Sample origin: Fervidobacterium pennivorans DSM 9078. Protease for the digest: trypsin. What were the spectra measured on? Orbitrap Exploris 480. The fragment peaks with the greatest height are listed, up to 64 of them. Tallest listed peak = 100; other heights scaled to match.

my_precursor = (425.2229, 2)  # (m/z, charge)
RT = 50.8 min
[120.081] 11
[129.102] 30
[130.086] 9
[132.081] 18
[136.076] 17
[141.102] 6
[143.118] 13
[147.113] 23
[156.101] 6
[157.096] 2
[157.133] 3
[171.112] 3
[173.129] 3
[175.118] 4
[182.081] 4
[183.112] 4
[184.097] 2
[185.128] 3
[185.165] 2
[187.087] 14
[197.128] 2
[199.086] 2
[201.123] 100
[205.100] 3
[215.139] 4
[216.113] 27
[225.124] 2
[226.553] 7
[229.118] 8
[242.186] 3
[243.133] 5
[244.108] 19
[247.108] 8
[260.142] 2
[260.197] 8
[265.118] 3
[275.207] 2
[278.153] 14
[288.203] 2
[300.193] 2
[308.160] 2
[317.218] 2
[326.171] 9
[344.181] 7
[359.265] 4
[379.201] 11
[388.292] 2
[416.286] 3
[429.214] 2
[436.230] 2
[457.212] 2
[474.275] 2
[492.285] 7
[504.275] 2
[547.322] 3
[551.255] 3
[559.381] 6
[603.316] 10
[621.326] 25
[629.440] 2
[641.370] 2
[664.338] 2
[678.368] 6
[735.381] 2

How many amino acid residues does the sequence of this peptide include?
7 residues.

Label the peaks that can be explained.
y1-H2O+ = 129.102, y1-NH3+ = 130.086, y1+ = 147.113, internal-LT-H2O = 197.128, a2+ = 201.123, internal-LT = 215.139, internal-IE-H2O = 225.124, b2+ = 229.118, internal-IE = 243.133, y2-H2O+ = 260.142, y2+ = 278.153, internal-ELT-H2O = 326.171, internal-ELT = 344.181, y3+ = 379.201, y4-H2O+ = 474.275, y4+ = 492.285, y5-H2O+ = 603.316, y5+ = 621.326

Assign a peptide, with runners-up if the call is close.
- DIELTMK | 0.99

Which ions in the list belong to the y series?
y1, y2, y3, y4 and y5.

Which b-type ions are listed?
b2.

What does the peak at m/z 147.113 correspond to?
m/z 147.113 corresponds to y1+, i.e. the last residue (K), charge 1+.